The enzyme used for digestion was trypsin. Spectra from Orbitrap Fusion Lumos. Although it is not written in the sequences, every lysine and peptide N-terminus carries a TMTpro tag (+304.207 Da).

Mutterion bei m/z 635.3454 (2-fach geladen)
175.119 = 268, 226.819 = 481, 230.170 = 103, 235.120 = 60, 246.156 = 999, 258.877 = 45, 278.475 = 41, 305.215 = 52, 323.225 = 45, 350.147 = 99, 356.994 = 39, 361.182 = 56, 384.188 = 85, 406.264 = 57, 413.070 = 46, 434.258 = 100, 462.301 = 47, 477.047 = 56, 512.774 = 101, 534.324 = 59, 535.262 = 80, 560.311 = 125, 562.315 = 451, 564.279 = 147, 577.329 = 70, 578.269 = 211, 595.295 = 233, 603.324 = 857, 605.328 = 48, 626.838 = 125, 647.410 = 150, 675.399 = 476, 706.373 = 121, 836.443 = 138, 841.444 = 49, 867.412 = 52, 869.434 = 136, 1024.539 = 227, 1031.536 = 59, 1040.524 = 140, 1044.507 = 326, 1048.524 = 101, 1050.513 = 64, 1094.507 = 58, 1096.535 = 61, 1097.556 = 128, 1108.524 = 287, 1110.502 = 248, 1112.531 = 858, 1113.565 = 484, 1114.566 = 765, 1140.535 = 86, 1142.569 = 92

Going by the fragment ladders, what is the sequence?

Precursor m/z 635.3454 at 2+ works out to 1268.676 Da neutral mass.

With water plus a proton (19.018) as the starting point, the y ladder from the C-terminus reads:
y1 175.119: +156.101 = R
y2 246.156: +71.037 = A
y3 361.182: +115.026 = D
y5 595.295: +234.113 = a gap (could be A + Y, or F + S, or H + P, in either order)
y7 836.443: +241.148 = a gap (could be L/I + Q, in either order)
Difference between MH+ and the last y ion: 433.24 = E with the terminal +304.21

b ladder, read from the N-terminal end, beginning with a proton (1.007):
b1 434.258: +433.251 = E with the terminal +304.21
b2 562.315: +128.057 = Q
b3 675.399: +113.084 = L/I
b ion 1024.539: +349.140 = a gap (could be W + Y, in either order)
Subtract the last b ion from the whole peptide (MH+, less water): 227.13 = a gap (could be A + R, or L/I + N, or Q + V, in either order)

These singly charged ions give only part of the sequence: EQL[234.113]DAR. Each L may be isoleucine.

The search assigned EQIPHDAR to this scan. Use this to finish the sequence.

Gap 234.113 -> PH (234.112)
Calculated mass 1268.680 Da; observed 1268.676 Da.

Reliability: high, 98%
Peaks accounted for:
175.12	y1
246.16	y2
305.22	whole tag
350.15	int. PHD
361.18	y3
406.26	a1
434.26	b1
512.77	b6 2+
534.32	a2
562.32	b2
578.27	y5-NH3
595.30	y5
626.84	precursor-NH3 2+
647.41	a3
675.40	b3
836.44	y7
1024.54	b6
Apparently also in the isolation window: TGNEYPER (2+, m/z 635.32): y4 564.28, b3 577.33, b4 706.37, b5 869.43